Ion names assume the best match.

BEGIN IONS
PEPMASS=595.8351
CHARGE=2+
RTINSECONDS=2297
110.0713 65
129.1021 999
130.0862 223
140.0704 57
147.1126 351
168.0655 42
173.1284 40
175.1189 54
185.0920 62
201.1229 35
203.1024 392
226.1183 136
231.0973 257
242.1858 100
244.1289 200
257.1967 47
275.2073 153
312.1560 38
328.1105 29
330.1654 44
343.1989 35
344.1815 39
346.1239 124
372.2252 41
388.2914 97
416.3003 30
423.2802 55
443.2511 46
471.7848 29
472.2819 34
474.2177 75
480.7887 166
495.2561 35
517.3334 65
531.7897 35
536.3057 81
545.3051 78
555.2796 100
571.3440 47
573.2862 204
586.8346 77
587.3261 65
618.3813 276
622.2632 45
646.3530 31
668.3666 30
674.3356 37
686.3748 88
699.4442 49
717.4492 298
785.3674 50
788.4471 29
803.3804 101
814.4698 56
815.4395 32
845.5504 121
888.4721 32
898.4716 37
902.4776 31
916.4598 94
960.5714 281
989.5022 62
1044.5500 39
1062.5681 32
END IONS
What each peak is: 129.1021 -> y1-H2O; 130.0862 -> y1-NH3; 147.1126 -> y1; 173.1284 -> int(VT-CO); 201.1229 -> int(VT); 203.1024 -> a2; 231.0973 -> b2; 242.1858 -> int(LK); 244.1289 -> int(DK); 257.1967 -> y2-H2O; 275.2073 -> y2; 312.1560 -> int(VTE-H2O); 328.1105 -> b3-H2O; 330.1654 -> int(VTE); 343.1989 -> int(DKV); 344.1815 -> int(TEL); 346.1239 -> b3; 388.2914 -> y3; 423.2802 -> y7(2+); 443.2511 -> int(VTEL); 471.7848 -> y8-H2O(2+); 472.2819 -> y8-H2O(2+)+i; 474.2177 -> b4; 480.7887 -> y8(2+); 517.3334 -> y4; 536.3057 -> y9-H2O(2+); 545.3051 -> y9(2+); 555.2796 -> b5-H2O; 573.2862 -> b5; 586.8346 -> precursor-H2O(2+); 587.3261 -> precursor-NH3(2+); 618.3813 -> y5; 674.3356 -> b6; 699.4442 -> y6-H2O; 717.4492 -> y6; 785.3674 -> b7-H2O; 803.3804 -> b7; 845.5504 -> y7; 888.4721 -> a8; 916.4598 -> b8; 960.5714 -> y8; 1044.5500 -> b9
Ranked matches:
#1 TEDKVTELKK (confidence 99%)
Mods: none
Elemental formula: C51H91N13O19
Theoretical neutral mass: 1189.6554 Da
Share of listed intensity explained: 84%
Organism: Mus musculus
Precursor neutral mass: 1189.656 Da
Stretches of unproven order: none

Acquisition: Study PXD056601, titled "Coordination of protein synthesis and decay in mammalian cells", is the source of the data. Sample: Mus musculus. The sample was digested using trypsin. Run on Orbitrap Exploris 480, fragmented with HCD.